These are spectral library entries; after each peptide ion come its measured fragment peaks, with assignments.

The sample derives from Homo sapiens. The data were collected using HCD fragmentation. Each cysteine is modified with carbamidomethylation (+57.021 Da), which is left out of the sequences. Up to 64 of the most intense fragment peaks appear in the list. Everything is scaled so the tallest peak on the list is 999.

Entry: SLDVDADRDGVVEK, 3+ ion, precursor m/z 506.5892
101.071 19
102.056 45 imm(E)
110.072 64
120.081 95
128.107 47
129.103 164 y1-H2O
130.087 120 y1-NH3
136.076 54
147.113 175 y1
159.092 24
173.129 999 a2
175.119 48
187.108 240 int DV-CO
201.124 158 b2
211.279 24
212.104 20
215.103 62 int DV
229.119 37 int LD
240.098 20
240.135 49
258.145 157 y2-H2O
276.156 100 y2
316.151 68 b3
330.131 28 int DVD
375.225 48 y3
401.725 21 y7(2+)
448.251 30
478.934 55
494.757 95 y9(2+)
500.265 21
517.263 20
531.313 39 y5
541.808 69
552.271 112 y10(2+)
573.807 38
598.349 49
601.805 136 y11(2+)
634.354 24
650.314 21 y12-H2O(2+)
650.806 24 y12-NH3(2+)
659.318 490 y12(2+)
672.297 19
685.364 22
721.385 57
729.317 41
787.322 38
797.338 46
800.391 20
828.387 58
842.399 32
844.345 44
915.421 55
927.459 28
943.413 178
957.429 43
988.516 26 y9
1014.486 97
1042.481 161
1056.496 38
1086.512 21 y10-NH3
1103.534 69 y10
1143.526 34 b11
1171.524 109
1189.536 21
Chance of being right: 0.99

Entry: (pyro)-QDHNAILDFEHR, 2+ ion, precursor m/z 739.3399
101.071 52 imm(Q)
110.071 455 imm(H)
116.070 71
120.080 205 imm(F)
129.102 216
136.076 103
147.113 65
159.092 45
175.119 294 y1
199.180 78
252.111 68 int HN
295.153 49 y2-NH3
312.179 345 y2
336.130 240 a3
364.125 518 b3
381.155 92
433.148 95
441.225 73 y3
444.614 56
445.775 87
450.172 207 a4
460.165 47
478.168 689 b4
479.161 66
521.210 177 a5
531.198 46 b5-H2O
549.205 848 b5
550.201 122
588.289 381 y4
589.305 63
617.282 131
617.814 53
626.315 152 y10(2+)
626.828 67
634.293 124 a6
645.280 43
662.289 301 b6
663.302 46
676.387 56
703.317 418 y5
706.891 54
721.843 51
729.875 63
730.360 126
730.833 368 precursor-NH3(2+)
775.403 66
799.385 43
812.187 41
816.399 999 y6
826.415 72
843.402 46
873.409 45
890.433 171
929.485 552 y7
1000.349 45
1000.518 512 y8
1010.546 43
1080.548 43
1097.588 54
1114.564 496 y9
1115.589 98
1125.585 51
1166.561 53
1325.721 41
Chance of being right: 0.99